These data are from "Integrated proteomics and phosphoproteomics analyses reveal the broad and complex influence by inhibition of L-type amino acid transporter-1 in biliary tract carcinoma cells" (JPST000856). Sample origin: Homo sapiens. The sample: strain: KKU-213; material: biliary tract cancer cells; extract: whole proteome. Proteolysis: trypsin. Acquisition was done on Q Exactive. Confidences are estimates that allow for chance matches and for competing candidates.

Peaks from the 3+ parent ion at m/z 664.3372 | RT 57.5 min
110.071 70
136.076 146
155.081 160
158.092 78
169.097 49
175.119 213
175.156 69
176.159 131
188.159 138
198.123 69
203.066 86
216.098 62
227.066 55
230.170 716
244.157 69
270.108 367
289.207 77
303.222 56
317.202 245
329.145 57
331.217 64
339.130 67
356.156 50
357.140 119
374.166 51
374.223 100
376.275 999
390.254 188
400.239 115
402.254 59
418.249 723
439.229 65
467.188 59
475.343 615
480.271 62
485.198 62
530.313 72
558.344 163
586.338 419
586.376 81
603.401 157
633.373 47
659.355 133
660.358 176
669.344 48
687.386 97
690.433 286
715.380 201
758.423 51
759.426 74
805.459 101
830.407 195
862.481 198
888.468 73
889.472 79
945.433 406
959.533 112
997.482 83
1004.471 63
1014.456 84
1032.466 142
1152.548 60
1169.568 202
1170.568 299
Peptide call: [+229.1629]-STPAEDDSPGDSQVK[+229.1629]
Confidence in the match: 99%
Modifications: a TMT 6/10/11-plex tag on the N-terminus and a TMT 6/10/11-plex tag on K15
Molecular formula: C77[13C]8H137N19[15N]2O33
Theoretical neutral mass: 1989.9897 Da
Bond coverage: 13 of 14
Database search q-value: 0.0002
Source protein: Isoform 4 of LIM domain and actin-binding protein 1 (LIMA1, Q9UHB6-4)
Residues: 336-350
Protein's organism: Homo sapiens
Stretches of unproven order: P3-A4
Annotated peaks: 376.28 is y1+; 418.25 is b2+; 230.17 is whole tag; 475.34 is y2+; 586.34 is b4+; 945.43 is b7+; 270.11 is int(PGD); 690.43 is y4+; 317.20 is b1+; 715.38 is b5+; 862.48 is y6+; 830.41 is b6+; 390.25 is a2+; 558.34 is a4+; 155.08 is int(PG); 603.40 is y3+; 1032.47 is b8+; 357.14 is int(DSPG); 400.24 is b2-H2O+; 959.53 is y7+; 805.46 is y5+; 687.39 is a5+; 203.07 is int(DS); 1014.46 is b8-H2O+; 586.38 is y3-NH3+; 289.21 is a1+; 1004.47 is a8+; 216.10 is int(SQ); 480.27 is y7++; 485.20 is int(PGDSQ); 169.10 is int(PA)
Likely interfering peptide: [+229.1629]-TAQEVETYR [z=2] - 175.12 is y1+; 402.25 is b2+; 439.23 is y3+; 530.31 is b3+; 659.36 is b4+; 758.42 is b5+